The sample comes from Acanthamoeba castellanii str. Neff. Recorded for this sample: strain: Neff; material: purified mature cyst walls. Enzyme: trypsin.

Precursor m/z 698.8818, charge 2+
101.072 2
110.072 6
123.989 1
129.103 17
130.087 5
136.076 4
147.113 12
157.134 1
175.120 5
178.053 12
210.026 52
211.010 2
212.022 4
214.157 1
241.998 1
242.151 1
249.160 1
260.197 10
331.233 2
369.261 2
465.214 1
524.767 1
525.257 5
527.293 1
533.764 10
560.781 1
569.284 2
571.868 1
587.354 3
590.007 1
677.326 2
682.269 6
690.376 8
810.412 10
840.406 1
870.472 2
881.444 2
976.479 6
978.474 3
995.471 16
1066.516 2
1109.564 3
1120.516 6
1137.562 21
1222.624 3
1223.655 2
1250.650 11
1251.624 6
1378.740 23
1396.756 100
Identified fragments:
y1 +K 147.113
y2 +L 260.197
y3 +A 331.233
y6 +ANA 587.354
y9 +PAD 870.472
b2 +QI 242.151
b4 +ER 527.293
b7 +PAD 810.412
b8 +A 881.444
b9 +N 995.471
b10 +A 1066.516
b10^2 533.764
b11 +A 1137.562
b11^2 569.284
b12 +L 1250.650
y1-H2O 129.103
y1-NH3 130.087
b9-NH3 978.474
b10-H2O^2 524.767
b10-NH3^2 525.257
b11-NH3^2 560.781
a1 101.072
a2 214.157
a11 1109.564
p-NH3^2 690.376
p 1396.756
Call: QIERPADANAALK
Reliability: 0.99
Lower-ranked matches: none close
Mods: none; Molecular formula: C59H101N19O20; Calculated monoisotopic mass: 1395.7470 Da; Mass error: +1.4 ppm; Cleavages seen: 8 of 12; From protein: Uncharacterized protein (ACA1_096270, L8GL80); Species: Acanthamoeba castellanii; Measured neutral mass: 1395.749 Da